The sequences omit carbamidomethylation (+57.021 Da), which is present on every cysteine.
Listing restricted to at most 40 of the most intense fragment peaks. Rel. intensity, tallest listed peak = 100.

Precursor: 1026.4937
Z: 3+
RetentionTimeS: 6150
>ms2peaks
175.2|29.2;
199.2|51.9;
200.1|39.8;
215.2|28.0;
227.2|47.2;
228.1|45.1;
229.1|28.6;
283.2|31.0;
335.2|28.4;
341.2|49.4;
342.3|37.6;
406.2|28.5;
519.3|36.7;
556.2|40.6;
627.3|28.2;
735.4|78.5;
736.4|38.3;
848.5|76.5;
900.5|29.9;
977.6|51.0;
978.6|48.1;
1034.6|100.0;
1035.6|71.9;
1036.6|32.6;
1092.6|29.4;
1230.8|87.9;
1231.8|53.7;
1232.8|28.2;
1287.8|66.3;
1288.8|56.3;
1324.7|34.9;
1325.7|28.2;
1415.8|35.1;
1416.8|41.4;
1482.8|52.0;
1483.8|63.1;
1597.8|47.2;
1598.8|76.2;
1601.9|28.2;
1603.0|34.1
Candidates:
1. ELGCGGALAAPGGAFFGEGAGPVWLSELACR, 90%
Monoisotopic mass: 3076.4535 Da; Error: +1.9 ppm; Bonds covered: 12 of 30; Residues the ladder does not order: E1-A10, P11-F16, G17-E18, G19-A20, P22-V23, S26-E27
Marked peaks:
mz,ion
175.2,y1
215.2,a2
335.2,y2
406.2,y3
519.3,y4
627.3,b7-H2O
735.4,y6
736.4,y6 isotope
848.5,y7
900.5,b10
1034.6,y8
1035.6,y8 isotope
1230.8,y10
1231.8,y10 isotope
1287.8,y11
1288.8,y11 isotope
1415.8,y13
1601.9,y15
1603.0,y15 isotope

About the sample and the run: For digestion, trypsin was used. Fragmented using HCD. Fragment m/z values are accurate only to about 0.5.